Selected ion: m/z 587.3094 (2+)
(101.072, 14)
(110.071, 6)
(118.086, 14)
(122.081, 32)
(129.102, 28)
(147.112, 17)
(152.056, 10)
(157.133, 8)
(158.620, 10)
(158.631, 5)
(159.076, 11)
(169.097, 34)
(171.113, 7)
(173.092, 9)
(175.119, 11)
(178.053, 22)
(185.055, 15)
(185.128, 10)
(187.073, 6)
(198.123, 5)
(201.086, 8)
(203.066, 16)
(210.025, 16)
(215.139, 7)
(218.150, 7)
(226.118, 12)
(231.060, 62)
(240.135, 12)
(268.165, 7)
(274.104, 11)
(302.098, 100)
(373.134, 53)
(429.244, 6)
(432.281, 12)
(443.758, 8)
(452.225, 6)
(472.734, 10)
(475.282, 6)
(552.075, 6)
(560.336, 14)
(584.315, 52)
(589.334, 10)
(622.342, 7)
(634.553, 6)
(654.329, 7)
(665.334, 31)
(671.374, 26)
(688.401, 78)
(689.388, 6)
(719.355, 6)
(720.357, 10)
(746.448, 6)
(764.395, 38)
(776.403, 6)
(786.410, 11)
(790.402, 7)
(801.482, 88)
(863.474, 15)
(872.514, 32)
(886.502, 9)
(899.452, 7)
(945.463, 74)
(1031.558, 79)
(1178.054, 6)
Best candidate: DDAAIQQTLAK
Confidence in the match: 99%
Modified residues: none | Elemental formula: C49H84N14O19 | Calculated mass: 1172.6037 Da | Error: +0.5 ppm | Bond coverage: 8 of 10 | Protein match: Thiol:disulfide interchange protein DsbC (dsbC, P0AEG7) | Position in protein: 21-31 | Stretches of unproven order: T8-L9
Peak identities: 101.072 -> imm Q, 129.102 -> y1-18, 147.112 -> y1, 157.133 -> int. AI-28, 159.076 -> int. DA-28, 185.128 -> int. AI, 187.073 -> int. DA, 203.066 -> a2, 215.139 -> int. TL, 218.150 -> y2, 231.060 -> b2, 274.104 -> a3, 302.098 -> b3, 373.134 -> b4, 432.281 -> y4, 560.336 -> y5, 671.374 -> y6-17, 688.401 -> y6, 801.482 -> y7, 872.514 -> y8

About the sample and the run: Material from Escherichia coli was analysed. Sample details: strain: chi1488 (minicell-producing); material: minicells (cell poles); extract: anti-GFP pull-down of MS2-GFP-bound RNA, on-bead tryptic digest. Proteins were cut into peptides with trypsin. The instrument used was Q Exactive Plus. Fragment m/z values are singly charged equivalents where a charge could be assigned, and as recorded otherwise.